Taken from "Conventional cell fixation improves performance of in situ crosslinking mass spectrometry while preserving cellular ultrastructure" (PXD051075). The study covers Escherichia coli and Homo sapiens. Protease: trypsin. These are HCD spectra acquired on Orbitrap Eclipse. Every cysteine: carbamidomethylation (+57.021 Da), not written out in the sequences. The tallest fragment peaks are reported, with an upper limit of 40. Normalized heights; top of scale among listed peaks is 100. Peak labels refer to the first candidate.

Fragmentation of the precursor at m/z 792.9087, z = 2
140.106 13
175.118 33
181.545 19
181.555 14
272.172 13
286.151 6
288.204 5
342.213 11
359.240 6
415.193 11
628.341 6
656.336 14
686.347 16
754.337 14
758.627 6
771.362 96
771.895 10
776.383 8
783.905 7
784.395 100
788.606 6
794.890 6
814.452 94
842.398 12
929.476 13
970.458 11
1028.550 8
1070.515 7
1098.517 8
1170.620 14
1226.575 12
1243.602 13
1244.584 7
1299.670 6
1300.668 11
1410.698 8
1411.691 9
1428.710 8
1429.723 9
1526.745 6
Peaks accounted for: 175.12 (y(1)) | 286.15 (b(2)) | 342.21 (y(2)-NH3) | 359.24 (y(2)) | 415.19 (b(3)) | 628.34 (a(6)) | 656.34 (b(6)) | 754.34 (b(7)-NH3) | 771.36 (b(7)) | 783.91 (p-H2O 2+) | 784.40 (p-NH3 2+) | 814.45 (y(6)) | 842.40 (b(8)) | 929.48 (y(7)) | 970.46 (b(9)) | 1028.55 (y(8)) | 1070.52 (a(10)) | 1098.52 (b(10)) | 1170.62 (y(10)) | 1226.58 (b(11)) | 1299.67 (y(11)) | 1410.70 (b(12)) | 1411.69 (y(12)-NH3) | 1428.71 (y(12)) | 1429.72 (y(12) 13C)
Suggested sequence: REEAAVDAQQQK[+56.0262]R - probable, 90%
Mods: propionylation on K12 | Error: +0.8 ppm | Share of listed intensity explained: 77% | Backbone bonds with an ion: 11 of 12 | Observed mass: 1583.803 Da | Residues the ladder does not order: none